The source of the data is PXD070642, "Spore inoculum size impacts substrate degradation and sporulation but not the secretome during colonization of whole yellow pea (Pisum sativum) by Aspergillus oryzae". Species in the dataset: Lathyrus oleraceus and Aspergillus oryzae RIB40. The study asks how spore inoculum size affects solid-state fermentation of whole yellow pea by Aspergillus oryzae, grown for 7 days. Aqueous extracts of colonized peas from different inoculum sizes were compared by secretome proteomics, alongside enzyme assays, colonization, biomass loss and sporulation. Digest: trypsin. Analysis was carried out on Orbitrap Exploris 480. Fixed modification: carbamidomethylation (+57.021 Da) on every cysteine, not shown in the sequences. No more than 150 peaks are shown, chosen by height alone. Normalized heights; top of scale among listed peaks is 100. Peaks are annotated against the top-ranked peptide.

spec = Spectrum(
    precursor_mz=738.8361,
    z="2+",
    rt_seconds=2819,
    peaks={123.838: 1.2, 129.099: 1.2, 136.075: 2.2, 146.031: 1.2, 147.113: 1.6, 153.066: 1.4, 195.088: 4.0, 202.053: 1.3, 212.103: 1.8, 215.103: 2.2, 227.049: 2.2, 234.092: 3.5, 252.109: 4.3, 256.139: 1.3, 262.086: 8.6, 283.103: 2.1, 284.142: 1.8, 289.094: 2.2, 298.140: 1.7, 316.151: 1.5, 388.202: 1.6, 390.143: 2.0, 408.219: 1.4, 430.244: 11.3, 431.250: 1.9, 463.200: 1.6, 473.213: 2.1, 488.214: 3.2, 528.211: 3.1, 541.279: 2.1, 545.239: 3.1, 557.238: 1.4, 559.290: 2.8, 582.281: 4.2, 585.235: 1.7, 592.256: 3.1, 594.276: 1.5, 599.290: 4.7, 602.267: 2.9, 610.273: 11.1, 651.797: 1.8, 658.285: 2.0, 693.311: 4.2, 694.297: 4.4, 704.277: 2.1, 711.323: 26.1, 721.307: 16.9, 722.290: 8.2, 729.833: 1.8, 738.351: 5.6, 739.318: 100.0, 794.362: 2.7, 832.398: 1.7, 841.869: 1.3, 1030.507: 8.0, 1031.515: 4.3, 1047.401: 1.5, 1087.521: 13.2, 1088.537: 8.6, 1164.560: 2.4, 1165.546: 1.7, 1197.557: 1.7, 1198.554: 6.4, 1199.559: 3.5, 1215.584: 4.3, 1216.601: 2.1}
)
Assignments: {"147.113": "y1 +K", "430.244": "y3 +PW", "559.290": "y4 +E", "832.398": "y6 +CI", "1030.507": "y8 +PT", "1087.521": "y9 +G", "1215.584": "y10 +Q", "262.086": "b2 +TC", "390.143": "b3 +Q", "541.279": "y4-H2O", "1197.557": "y10-H2O", "1198.554": "y10-NH3", "599.290": "y10-H2O++", "234.092": "a2", "729.833": "p-H2O++", "431.250": "y3 isotope", "1031.515": "y8 isotope", "1199.559": "y10-NH3 isotope"}
Matches:
1. TCQGPTCIEPWK [secure, 99%]
Theoretical neutral mass: 1475.6537 Da; Error: +2.7 ppm; Backbone bonds with an ion: 7 of 11; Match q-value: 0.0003; Residues the ladder does not order: T1-C2, P5-T6, C7-I8, P10-W11